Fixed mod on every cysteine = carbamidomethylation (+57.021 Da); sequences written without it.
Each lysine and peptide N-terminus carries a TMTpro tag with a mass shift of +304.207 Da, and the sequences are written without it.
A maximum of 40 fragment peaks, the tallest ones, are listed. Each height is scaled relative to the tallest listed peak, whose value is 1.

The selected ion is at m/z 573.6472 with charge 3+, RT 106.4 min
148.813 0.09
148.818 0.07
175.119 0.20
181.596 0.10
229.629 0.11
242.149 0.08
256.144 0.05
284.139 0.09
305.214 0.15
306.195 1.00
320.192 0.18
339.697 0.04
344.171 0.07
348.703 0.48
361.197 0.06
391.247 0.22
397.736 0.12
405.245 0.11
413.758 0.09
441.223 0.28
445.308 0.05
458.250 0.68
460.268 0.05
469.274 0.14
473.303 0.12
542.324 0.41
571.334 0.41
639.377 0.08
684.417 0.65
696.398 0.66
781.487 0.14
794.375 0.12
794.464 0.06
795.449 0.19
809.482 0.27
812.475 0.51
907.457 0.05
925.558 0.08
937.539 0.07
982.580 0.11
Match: PAS[Phospho]PGLQLLPWR
Estimated confidence: confident, 99%
Modified residues: phosphorylation on S3 | Chemical formula: C71[13C]7H125N18[15N]2O21P | Theoretical neutral mass: 1717.9241 Da | Explained intensity: 66% | Bonds covered: 9 of 11 | Protein match: RelA-associated inhibitor (Ppp1r13l, Q5I1X5) | Residues: 277-288 | Residues the ladder does not order: P1-A2, S3-P4
Assigned peaks:
mz,ion
175.119,y1
361.197,y2
458.250,y3
229.629,y3^2
571.334,y4
684.417,y5
812.475,y6
925.558,y7
982.580,y8
473.303,b2
794.375,b5
907.457,b6
344.171,y2-NH3
441.223,y3-NH3
795.449,y6-NH3
542.324,b3-H3PO4
639.377,b4-H3PO4
696.398,b5-H3PO4
809.482,b6-H3PO4
937.539,b7-H3PO4
445.308,a2
242.149,internal-LQ
256.144,internal-PW-CO
284.139,internal-PW
305.214,cleaved tag

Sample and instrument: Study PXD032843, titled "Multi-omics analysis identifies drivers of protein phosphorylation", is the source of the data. Species: Mus musculus. Sample conditions: strain: Collaborative Cross strains (mixed in multiplex); material: heart; treatment: fasted 6 hours; extract: Fe-NTA phosphopeptide enrichment; multiplexed samples: male and female mice of 58 Collaborative Cross strains plus pooled reference. Digestion enzyme: trypsin. Fragment ions were generated by HCD.